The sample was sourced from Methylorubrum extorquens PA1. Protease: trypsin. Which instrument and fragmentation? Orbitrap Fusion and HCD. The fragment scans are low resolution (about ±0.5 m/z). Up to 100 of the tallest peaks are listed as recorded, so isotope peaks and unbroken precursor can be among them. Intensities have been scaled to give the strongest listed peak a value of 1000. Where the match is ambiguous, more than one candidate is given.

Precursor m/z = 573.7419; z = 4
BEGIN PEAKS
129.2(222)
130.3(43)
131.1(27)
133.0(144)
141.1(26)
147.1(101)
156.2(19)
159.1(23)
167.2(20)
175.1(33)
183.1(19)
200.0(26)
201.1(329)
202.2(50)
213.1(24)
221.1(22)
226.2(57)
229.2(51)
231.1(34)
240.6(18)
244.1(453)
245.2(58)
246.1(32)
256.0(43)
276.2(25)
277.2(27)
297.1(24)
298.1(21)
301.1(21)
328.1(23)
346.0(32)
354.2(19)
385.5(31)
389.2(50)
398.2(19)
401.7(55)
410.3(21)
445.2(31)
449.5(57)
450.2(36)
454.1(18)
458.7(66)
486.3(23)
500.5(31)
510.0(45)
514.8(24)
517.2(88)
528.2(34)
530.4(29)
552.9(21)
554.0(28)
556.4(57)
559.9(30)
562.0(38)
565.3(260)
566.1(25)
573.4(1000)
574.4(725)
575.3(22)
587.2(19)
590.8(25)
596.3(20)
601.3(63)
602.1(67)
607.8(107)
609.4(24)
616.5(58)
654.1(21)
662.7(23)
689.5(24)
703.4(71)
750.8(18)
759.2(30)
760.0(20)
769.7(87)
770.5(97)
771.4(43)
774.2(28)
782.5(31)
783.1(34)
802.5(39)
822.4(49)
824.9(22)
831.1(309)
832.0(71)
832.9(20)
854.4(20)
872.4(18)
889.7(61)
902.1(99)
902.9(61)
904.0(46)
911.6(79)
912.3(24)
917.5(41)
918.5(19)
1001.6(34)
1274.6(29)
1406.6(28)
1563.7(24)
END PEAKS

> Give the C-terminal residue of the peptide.
That is lysine (K).

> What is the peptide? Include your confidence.
DIC(cam)PSAMGYHNQGHDSYDPK (99%)

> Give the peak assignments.
244.1 -> y2, 201.1 -> a2, 129.2 -> y1-H2O, 147.1 -> y1, 226.2 -> y2-H2O, 229.2 -> b2, 389.2 -> b3, 562.0 -> b15 3+, 759.2 -> y13 2+, 609.4 -> y5, 486.3 -> b4, 824.9 -> y14 2+

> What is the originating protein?
Methanol dehydrogenase, alpha subunit (mxaF, A0A1P8QPB7), residues 411 to 430; it is shared, with other genes numbering 1.

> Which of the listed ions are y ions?
y1, y2, y5, y13 and y14.

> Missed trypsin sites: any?
No site was missed.